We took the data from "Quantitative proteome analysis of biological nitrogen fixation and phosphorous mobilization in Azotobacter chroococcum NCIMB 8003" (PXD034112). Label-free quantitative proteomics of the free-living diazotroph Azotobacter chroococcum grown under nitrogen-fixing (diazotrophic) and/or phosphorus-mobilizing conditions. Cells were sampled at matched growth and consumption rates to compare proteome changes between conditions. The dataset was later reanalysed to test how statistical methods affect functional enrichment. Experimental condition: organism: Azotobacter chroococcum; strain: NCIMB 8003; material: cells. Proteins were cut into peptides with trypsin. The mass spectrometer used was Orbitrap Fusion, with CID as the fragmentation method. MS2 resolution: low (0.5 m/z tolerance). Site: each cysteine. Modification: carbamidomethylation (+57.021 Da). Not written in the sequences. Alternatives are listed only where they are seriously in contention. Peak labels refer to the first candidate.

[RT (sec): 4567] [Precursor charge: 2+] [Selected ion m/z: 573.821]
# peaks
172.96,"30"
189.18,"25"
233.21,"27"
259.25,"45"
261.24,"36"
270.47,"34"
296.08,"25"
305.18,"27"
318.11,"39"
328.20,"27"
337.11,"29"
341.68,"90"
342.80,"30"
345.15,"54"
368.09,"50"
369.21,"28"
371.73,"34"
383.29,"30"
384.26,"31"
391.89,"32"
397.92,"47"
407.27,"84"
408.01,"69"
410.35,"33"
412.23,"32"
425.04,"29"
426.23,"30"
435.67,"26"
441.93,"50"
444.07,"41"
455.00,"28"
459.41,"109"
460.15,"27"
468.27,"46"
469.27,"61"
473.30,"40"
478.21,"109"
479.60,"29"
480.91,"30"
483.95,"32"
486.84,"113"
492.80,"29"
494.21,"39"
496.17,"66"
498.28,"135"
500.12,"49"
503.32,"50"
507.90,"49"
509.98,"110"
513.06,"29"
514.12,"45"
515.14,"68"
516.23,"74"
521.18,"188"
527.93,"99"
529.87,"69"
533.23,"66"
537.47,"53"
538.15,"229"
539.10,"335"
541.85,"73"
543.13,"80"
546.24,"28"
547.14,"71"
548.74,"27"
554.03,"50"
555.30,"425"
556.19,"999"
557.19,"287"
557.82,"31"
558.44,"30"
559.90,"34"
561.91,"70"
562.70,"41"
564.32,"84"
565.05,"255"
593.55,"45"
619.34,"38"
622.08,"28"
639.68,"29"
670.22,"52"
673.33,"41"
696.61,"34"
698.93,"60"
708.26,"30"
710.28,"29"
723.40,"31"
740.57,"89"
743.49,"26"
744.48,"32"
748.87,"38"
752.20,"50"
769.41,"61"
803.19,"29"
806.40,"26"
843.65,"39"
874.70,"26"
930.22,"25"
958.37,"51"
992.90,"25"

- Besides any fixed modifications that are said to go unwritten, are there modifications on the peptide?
  Nope.

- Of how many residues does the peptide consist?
  Residue count: 11.

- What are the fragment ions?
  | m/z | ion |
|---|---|
| 556.19 | b(5) |
| 557.19 | b(5) isotope |
| 565.05 | prec-H2O++ |
| 478.21 | y(5) |
| 740.57 | b(7) |
| 407.27 | y(4) |
| 469.27 | b(4) |
| 806.40 | y(8) |
| 189.18 | y(2) |

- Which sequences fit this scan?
  * NILQSLASMGI, probability 99%

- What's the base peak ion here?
  Peak m/z 556.19 -> b(5): the first 5 residues (NILQS), charge 1+.

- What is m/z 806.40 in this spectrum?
  mz=806.40; ion=y(8); description=the last 8 residues (QSLASMGI), charge 1+

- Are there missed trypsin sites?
  No site was missed.

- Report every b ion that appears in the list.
  b4, b5 and b7.